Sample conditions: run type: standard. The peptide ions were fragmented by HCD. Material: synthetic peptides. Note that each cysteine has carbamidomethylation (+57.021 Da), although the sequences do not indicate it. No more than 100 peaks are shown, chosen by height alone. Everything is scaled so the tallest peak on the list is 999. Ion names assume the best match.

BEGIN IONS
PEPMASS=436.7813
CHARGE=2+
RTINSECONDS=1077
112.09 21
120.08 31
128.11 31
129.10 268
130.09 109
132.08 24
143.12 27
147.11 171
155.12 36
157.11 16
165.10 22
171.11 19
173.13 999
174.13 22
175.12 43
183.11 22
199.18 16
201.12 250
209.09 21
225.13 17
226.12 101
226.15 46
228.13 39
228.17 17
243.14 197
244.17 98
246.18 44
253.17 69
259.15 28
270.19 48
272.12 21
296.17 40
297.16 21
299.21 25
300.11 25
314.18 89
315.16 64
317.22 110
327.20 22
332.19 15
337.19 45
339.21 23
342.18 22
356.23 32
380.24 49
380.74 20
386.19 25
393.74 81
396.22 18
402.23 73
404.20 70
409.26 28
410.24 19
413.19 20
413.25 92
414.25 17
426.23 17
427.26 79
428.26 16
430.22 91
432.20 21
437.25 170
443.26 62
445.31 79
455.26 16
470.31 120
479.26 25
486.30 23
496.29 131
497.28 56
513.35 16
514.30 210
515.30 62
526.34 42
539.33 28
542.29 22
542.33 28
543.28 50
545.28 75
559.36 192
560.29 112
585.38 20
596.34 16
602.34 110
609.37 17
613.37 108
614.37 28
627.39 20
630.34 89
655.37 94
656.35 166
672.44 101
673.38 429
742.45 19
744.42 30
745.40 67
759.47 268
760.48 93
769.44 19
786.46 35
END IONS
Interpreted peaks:
- 129.10: y1-H2O
- 130.09: y1-NH3
- 147.11: y1
- 173.13: a2
- 174.13: a2 iso1
- 183.11: b2-H2O
- 201.12: b2
- 228.17: y2-H2O
- 246.18: y2
- 297.16: internal-SIN-H2O
- 299.21: y3-H2O
- 314.18: internal-NKA
- 315.16: internal-SIN
- 317.22: y3
- 356.23: internal-INK
- 380.24: y7 2+
- 380.74: y7 2+ iso1
- 410.24: b4-H2O
- 413.25: internal-NKAV
- 414.25: internal-NKAV iso1
- 443.26: internal-SINK
- 445.31: y4
- 542.33: y5-NH3
- 559.36: y5
- 609.37: b6-H2O
- 627.39: b6
- 672.44: y6
- 759.47: y7
- 760.48: y7 iso1
Peptide: ISINKAVK (almost certain, 99%)
Elemental formula: C39H73N11O11 | Calculated mass: 871.5491 Da | Cleavages seen: 7 of 7 | Stretches of unproven order: none